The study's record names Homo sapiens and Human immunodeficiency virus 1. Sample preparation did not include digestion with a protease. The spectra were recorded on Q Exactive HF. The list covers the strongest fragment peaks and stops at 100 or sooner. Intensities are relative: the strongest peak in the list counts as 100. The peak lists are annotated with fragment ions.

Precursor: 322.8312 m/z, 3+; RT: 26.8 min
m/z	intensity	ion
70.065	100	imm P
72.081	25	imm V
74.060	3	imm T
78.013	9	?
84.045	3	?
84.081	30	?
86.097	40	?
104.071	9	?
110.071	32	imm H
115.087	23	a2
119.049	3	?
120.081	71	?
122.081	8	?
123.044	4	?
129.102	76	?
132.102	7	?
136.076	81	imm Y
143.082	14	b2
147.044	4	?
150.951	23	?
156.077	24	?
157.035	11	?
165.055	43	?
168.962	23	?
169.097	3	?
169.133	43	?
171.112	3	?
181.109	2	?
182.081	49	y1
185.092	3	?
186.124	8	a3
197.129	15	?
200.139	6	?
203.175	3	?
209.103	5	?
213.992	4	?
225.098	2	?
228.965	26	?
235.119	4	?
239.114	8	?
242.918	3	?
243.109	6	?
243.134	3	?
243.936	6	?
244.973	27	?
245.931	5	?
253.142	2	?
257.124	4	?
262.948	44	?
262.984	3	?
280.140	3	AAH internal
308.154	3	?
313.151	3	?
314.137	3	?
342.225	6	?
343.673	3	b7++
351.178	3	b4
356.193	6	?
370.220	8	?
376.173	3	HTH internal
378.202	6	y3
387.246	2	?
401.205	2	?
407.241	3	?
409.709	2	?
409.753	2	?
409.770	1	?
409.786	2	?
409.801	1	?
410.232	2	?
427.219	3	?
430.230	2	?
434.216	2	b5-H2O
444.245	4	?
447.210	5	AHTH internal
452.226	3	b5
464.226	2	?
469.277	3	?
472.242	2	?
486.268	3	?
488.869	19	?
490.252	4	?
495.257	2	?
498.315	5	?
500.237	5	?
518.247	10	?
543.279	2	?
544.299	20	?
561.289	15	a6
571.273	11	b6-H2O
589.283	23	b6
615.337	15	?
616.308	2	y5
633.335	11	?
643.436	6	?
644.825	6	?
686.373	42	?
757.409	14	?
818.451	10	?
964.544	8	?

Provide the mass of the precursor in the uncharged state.
Result 965.472 Da; calc: (m/z − 1.00728) × 3.

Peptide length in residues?
9 residues in total.

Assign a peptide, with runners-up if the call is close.
AAAHTHPVY, probability 99%